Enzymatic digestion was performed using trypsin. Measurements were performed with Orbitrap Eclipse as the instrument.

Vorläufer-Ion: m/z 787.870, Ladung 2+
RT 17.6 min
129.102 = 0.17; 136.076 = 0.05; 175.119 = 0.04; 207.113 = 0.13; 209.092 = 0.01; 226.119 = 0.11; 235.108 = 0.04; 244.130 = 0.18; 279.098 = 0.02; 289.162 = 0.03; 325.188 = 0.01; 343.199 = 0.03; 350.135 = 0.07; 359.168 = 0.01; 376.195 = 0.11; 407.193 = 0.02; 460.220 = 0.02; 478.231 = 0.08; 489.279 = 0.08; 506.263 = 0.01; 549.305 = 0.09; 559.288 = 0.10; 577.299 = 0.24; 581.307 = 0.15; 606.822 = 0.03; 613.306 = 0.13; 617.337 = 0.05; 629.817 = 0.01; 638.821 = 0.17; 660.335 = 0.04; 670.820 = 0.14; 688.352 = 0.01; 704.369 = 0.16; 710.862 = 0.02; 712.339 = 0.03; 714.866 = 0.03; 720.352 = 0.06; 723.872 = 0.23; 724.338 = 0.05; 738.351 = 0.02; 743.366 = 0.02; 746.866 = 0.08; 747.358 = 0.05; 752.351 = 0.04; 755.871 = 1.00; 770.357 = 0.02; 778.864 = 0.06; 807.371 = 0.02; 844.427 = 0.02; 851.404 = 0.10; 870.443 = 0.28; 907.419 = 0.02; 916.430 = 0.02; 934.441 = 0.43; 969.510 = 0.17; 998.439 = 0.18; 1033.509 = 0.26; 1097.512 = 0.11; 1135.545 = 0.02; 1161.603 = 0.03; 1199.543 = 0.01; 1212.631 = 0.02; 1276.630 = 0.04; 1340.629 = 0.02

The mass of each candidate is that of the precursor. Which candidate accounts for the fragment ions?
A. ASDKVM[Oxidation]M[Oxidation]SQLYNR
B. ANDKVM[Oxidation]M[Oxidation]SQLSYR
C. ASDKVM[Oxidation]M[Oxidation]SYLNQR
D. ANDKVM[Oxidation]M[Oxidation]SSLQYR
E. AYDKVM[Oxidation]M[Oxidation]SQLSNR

Answer: E

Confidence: 99%
Labelled peaks: {"136.08": "immonium Y", "175.12": "y1", "207.11": "a2", "235.11": "b2", "289.16": "y2", "343.20": "int DKV", "350.14": "b3", "359.17": "y3-NH3", "376.20": "y3", "407.19": "int YDK", "460.22": "b4-H2O", "478.23": "b4", "489.28": "y4", "506.26": "int YDKV", "549.31": "a5", "559.29": "b5-H2O", "577.30": "b5", "581.31": "y10-CH4SO^2", "613.31": "y10^2", "617.34": "y5", "638.82": "y11-CH4SO^2", "660.34": "b6-CH4SO", "670.82": "y11^2", "704.37": "y6", "720.35": "y12-CH4SO^2", "724.34": "b6", "752.35": "y12^2", "755.87": "prec-CH4SO^2", "778.86": "prec-H2O^2", "807.37": "b7-CH4SO", "851.40": "y7", "934.44": "y8-CH4SO", "998.44": "y8", "1033.51": "y9-CH4SO", "1097.51": "y9", "1135.55": "b10-CH4SO", "1161.60": "y10-CH4SO", "1199.54": "b10", "1276.63": "y11-CH4SO", "1340.63": "y11"}